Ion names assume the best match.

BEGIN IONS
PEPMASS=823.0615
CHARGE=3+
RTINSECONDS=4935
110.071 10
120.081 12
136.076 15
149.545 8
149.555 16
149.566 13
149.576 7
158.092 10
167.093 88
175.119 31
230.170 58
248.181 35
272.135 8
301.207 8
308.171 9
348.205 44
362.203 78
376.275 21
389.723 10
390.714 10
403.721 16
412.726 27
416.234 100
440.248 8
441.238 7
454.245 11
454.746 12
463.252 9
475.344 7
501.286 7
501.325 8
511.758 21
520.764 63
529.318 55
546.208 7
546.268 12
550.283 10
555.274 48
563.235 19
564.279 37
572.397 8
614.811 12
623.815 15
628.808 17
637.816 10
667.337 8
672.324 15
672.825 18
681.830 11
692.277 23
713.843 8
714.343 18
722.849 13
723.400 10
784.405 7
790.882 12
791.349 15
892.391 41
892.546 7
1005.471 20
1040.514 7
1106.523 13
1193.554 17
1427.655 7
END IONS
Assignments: 175.119 (y1) | 563.235 (y4) | 692.277 (y5) | 791.349 (y6) | 892.391 (y7) | 1005.471 (y8) | 1106.523 (y9) | 1193.554 (y10) | 1427.655 (y12) | 301.207 (b1) | 416.234 (b2) | 529.318 (b3) | 723.400 (b4) | 362.203 (b4^2) | 412.726 (b5^2) | 463.252 (b6^2) | 1040.514 (b7) | 520.764 (b7^2) | 564.279 (b8^2) | 637.816 (b9^2) | 158.092 (y1-17) | 272.135 (y2-17) | 546.208 (y4-17) | 403.721 (b5-18^2) | 454.245 (b6-18^2) | 511.758 (b7-18^2) | 555.274 (b8-18^2) | 628.808 (b9-18^2) | 672.324 (b10-18^2) | 722.849 (b11-18^2) | 501.325 (a3) | 308.171 (IH[+57.0215] internal) | 110.071 (immonium H) | 120.081 (immonium F) | 230.170 (tag ion) | 454.746 (b6-18^2 M+1) | 672.825 (b10-18^2 M+1)
Assignment: [+229.1629]-ADIH[+57.0215]TTDSFSTLTVENC[+57.0215]NR, 90%
Share of listed intensity explained: 68% | Bonds covered: 16 of 18 | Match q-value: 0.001 | Measured neutral mass: 2466.163 Da | Order taken from the database: N16-N18

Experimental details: Sample origin: Sus scrofa domesticus. The sample was digested using trypsin. Instrument and fragmentation method: Orbitrap Fusion, HCD.